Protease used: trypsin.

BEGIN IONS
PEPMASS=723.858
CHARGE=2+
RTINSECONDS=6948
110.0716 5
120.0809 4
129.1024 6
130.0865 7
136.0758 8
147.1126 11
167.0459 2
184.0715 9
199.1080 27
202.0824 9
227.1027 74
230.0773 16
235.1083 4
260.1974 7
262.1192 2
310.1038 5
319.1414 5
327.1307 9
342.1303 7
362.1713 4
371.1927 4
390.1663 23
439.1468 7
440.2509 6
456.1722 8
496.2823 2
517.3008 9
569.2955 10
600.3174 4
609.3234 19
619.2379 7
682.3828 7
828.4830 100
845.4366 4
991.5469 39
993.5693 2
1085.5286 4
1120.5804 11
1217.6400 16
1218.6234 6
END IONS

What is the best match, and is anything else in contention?
NDPEYPTIQEIK, 0.99

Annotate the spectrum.
y1-H2O 129.1024, y1-NH3 130.0865, immonium Y 136.0758, y1 147.1126, int PT 199.1080, a2 202.0824, int PE 227.1027, b2 230.0773, y2 260.1974, b3-NH3 310.1038, b3 327.1307, int DPE 342.1303, int YPT 362.1713, int IQE 371.1927, int PEY 390.1663, b4-NH3 439.1468, int PTIQ 440.2509, b4 456.1722, y8²⁺ 496.2823, y4 517.3008, int PTIQE 569.2955, y10-H2O²⁺ 600.3174, y10²⁺ 609.3234, b5 619.2379, y7 828.4830, y8 991.5469, y9 1120.5804, y10 1217.6400

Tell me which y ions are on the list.
y1, y2, y4, y7, y8, y9 and y10.

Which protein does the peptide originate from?
Purine-nucleoside phosphorylase (EC518_00225, A0A438Y1B3, Helicobacter pylori), residues 102 to 113 (other genes whose proteins hold it: 32).

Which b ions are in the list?
b2, b3, b4 and b5.